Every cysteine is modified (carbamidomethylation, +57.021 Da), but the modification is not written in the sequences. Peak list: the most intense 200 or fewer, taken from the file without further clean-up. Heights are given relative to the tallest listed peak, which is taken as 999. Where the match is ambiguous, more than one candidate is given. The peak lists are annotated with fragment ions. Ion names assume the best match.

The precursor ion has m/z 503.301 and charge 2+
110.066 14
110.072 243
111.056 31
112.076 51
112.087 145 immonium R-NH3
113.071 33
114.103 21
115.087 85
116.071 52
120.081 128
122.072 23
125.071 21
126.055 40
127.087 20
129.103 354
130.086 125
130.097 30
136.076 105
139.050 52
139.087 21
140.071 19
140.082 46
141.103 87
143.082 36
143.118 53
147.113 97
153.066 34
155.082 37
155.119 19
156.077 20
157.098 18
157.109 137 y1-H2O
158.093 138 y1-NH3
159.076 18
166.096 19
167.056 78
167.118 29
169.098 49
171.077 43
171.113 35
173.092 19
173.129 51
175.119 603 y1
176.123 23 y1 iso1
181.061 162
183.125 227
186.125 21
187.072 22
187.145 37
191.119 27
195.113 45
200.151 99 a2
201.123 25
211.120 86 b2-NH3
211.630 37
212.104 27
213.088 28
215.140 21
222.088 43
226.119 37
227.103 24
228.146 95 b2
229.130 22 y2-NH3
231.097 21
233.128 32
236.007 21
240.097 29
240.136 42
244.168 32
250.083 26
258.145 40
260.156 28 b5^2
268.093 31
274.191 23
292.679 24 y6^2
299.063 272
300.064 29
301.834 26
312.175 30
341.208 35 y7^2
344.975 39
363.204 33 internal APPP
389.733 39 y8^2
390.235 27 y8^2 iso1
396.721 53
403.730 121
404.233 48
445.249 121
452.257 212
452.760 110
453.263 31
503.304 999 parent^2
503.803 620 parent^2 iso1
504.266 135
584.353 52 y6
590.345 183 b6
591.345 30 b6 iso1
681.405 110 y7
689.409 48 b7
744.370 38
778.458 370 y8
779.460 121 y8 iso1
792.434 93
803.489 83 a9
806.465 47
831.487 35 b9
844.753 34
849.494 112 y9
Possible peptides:
#1 RAPPPAVAAR	confident
Matched intensity: 47% | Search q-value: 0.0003 | Protein: Sterile alpha motif domain-containing protein 1 (SAMD1, Q6SPF0) | Organism: Homo sapiens | Residues the ladder does not order: none

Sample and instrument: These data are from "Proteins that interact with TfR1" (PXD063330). The sample was sourced from Homo sapiens. Recorded for this sample: material: cell lysate immunoprecipitate; genotype: stable Flag-TfR1 expression; treatment: anti-Flag pull-down (bait Flag-TfR1); extract: anti-Flag immunoprecipitation, gel-excised tryptic digest. The enzyme used for digestion was trypsin. Instrument and fragmentation method: Q Exactive, HCD.